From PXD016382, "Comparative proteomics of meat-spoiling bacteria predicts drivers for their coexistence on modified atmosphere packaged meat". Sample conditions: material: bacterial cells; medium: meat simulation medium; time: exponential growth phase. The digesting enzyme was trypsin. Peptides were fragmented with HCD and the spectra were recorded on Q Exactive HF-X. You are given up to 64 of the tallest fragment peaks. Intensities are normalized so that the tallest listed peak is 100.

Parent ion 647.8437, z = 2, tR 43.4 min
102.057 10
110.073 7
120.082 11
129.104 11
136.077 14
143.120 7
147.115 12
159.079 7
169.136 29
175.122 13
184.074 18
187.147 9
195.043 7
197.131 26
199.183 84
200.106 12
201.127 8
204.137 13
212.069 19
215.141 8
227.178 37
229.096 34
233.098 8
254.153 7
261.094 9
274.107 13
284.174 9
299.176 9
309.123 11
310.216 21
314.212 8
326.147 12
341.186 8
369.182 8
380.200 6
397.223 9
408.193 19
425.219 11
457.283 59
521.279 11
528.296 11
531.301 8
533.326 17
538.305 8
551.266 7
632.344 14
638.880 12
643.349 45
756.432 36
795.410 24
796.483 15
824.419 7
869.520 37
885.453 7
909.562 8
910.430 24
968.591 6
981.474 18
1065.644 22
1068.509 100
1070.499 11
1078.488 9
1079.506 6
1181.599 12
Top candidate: ILSADYTNLER, very high, 99%
Mods: none | Share of listed intensity explained: 34% | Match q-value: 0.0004 | Residues the ladder does not order: N8-E10
Interpreted peaks:
imm(E)	102.06
imm(Y)	136.08
y1	175.12
a2	199.18
b2	227.18
int. SAD	274.11
b3	314.21
y4	531.30
y5	632.34
y6	795.41
y7	910.43
y8	981.47
y9	1068.51
y10	1181.60